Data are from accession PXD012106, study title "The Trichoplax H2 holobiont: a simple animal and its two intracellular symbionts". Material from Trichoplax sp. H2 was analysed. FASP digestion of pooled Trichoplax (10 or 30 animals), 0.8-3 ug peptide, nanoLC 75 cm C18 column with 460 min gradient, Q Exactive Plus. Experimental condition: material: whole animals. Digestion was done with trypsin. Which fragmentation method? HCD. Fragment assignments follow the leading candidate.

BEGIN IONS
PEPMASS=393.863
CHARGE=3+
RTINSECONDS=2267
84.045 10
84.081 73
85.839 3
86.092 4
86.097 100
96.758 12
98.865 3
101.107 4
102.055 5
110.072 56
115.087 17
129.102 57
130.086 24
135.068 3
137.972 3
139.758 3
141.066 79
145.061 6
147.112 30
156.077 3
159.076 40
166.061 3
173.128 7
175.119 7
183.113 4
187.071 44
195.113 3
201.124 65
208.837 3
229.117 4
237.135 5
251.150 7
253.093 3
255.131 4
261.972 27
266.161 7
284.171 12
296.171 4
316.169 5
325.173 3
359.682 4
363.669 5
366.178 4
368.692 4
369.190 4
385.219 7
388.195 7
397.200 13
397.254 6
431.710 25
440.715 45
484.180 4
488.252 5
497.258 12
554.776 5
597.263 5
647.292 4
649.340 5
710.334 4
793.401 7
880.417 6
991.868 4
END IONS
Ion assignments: 84.081 is imm(K-17); 86.097 is imm(L/I); 101.107 is imm(K); 110.072 is imm(H); 129.102 is y1-18; 130.086 is y1-17; 145.061 is SG internal; 147.112 is y1; 159.076 is a2; 173.128 is LS-28 internal; 183.113 is LS-18 internal; 187.071 is b2; 201.124 is LS internal; 229.117 is DL internal; 251.150 is IH internal; 253.093 is HD internal; 266.161 is y2-18; 284.171 is y2; 316.169 is y5-18(2+); 325.173 is y5(2+); 359.682 is y6-18(2+); 366.178 is HDI internal; 368.692 is y6(2+); 397.200 is y7(2+); 397.254 is y3; 431.710 is y8-18(2+); 440.715 is y8(2+); 488.252 is y9-18(2+); 497.258 is y9(2+); 554.776 is y10(2+); 649.340 is y5; 793.401 is y7; 880.417 is y8
Proposed sequence: ADLSGSHDIHK
Certainty: 99%
Alternatives: none in contention
Mods: none | Intensity explained: 74% | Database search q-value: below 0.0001